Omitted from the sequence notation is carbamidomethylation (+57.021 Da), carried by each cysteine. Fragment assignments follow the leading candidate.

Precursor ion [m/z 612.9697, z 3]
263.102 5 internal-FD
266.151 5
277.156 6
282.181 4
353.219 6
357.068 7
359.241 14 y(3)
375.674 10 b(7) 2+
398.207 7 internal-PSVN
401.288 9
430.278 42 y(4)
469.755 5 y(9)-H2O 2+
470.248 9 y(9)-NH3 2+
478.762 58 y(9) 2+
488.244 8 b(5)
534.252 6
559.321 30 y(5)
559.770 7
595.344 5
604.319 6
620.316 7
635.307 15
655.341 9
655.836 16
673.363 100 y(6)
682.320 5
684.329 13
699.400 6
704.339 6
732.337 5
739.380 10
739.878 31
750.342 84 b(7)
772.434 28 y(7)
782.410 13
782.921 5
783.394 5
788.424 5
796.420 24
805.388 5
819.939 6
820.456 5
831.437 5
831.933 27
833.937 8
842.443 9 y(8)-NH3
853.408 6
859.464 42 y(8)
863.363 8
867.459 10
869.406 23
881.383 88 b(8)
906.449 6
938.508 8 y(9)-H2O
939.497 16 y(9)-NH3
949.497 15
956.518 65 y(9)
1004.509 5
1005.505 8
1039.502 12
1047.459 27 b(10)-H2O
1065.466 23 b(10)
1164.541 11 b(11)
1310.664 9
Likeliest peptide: KGTSNFDMPSVNEALAR - 99%
Elemental formula: C77H125N23O27S | Calculated mass: 1835.8836 Da | Precursor error: +2.0 ppm | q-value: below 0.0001 | Protein match: Peptidase C39 domain-containing protein (MXAN_0115, Q1DG25) | Protein positions: 134-150 | Measured neutral mass: 1835.887 Da

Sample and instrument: The specimen is from Myxococcus xanthus DK 1622. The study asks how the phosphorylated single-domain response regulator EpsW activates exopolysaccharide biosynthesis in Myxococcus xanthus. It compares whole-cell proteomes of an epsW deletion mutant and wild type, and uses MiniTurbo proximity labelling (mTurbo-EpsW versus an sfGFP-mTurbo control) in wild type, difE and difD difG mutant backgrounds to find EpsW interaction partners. Experimental condition: strain: DK1622 background; material: cells. The digesting enzyme was trypsin. Instrument and fragmentation method: Orbitrap Exploris 480, HCD.